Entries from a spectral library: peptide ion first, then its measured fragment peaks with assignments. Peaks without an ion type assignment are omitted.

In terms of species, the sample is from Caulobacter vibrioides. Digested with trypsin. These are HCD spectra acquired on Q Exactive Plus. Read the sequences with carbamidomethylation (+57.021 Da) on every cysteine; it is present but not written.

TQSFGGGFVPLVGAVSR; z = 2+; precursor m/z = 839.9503
120.0811	0.09 "immonium F"
175.1191	0.08 "y1"
202.1180	0.02 "a2"
212.1032	0.07 "b2-H2O"
213.0874	0.03 "b2-NH3"
230.1134	0.51 "b2"
262.1506	0.07 "y2"
299.1344	0.20 "b3-H2O"
317.1451	0.18 "b3"
319.1373	0.03 "internal-FGGG"
446.2048	0.06 "b4-H2O"
489.2783	0.20 "y5"
588.3453	0.06 "y6"
764.3330	0.03 "b8-H2O"
781.4600	0.03 "y8-NH3"
798.4824	1.00 "y8"
863.4094	0.02 "b9-H2O"
897.5521	0.21 "y9"
1044.6240	0.11 "y10"
1101.6385	0.14 "y11"
1158.6635	0.18 "y12"
1215.6838	0.42 "y13"
1362.7498	0.17 "y14"
1449.7876	0.33 "y15"
Assignment confidence: almost certain, 99%

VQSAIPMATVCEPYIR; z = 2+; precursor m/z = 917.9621
211.1081	0.04 "b2-NH3"
228.1339	0.19 "b2"
272.1609	0.09 "internal-SAI"
297.1554	0.05 "b3-H2O"
315.1674	0.04 "b3"
368.1926	0.19 "b4-H2O"
386.2032	0.13 "b4"
400.2180	0.08 "internal-QSAI"
668.8225	0.03 "y11++"
837.3900	0.03 "y6"
1037.4993	0.03 "y8"
1090.5449	0.03 "y9-H2O"
1108.5435	0.04 "y9"
1239.5944	0.03 "y10"
1336.6350	1.00 "y11"
1449.7272	0.09 "y12"
Assignment confidence: almost certain, 99%